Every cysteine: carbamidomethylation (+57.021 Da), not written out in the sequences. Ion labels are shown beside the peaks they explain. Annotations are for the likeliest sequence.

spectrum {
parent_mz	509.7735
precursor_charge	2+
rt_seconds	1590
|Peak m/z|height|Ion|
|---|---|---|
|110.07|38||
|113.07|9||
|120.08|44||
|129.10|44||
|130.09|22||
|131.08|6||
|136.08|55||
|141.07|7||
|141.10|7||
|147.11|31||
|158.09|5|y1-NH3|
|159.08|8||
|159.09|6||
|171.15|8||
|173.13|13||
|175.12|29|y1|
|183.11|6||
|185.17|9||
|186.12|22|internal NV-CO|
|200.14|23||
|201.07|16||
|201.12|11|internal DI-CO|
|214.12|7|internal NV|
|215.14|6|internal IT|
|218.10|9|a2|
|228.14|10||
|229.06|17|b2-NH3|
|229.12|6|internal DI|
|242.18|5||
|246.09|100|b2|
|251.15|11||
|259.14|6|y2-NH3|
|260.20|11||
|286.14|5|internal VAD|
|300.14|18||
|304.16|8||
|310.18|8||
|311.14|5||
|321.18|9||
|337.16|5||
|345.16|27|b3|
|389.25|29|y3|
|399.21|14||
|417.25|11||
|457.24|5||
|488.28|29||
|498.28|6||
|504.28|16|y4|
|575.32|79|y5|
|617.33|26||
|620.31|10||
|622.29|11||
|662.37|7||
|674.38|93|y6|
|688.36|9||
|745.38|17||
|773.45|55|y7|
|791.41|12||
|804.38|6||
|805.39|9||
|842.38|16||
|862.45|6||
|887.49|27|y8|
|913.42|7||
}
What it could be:
1. MNVVADITR [0.99]
Monoisotopic mass: 1017.5277 Da | Bonds covered: 7 of 8 | Precursor neutral mass: 1017.532 Da | Order not shown by the fragments: I7-T8

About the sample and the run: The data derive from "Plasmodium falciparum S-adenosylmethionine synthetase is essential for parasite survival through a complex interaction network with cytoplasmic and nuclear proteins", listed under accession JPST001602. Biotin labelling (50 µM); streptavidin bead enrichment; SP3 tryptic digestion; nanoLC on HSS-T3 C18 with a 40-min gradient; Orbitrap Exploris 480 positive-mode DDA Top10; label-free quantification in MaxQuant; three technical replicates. Recorded for this sample: organism: Plasmodium falciparum; strain: NF54; extract: streptavidin pull-down of biotinylated proteins; method: nanoLC-MS/MS Orbitrap Exploris 480 DDA positive mode. Digest: trypsin. The spectra were recorded with HCD fragmentation.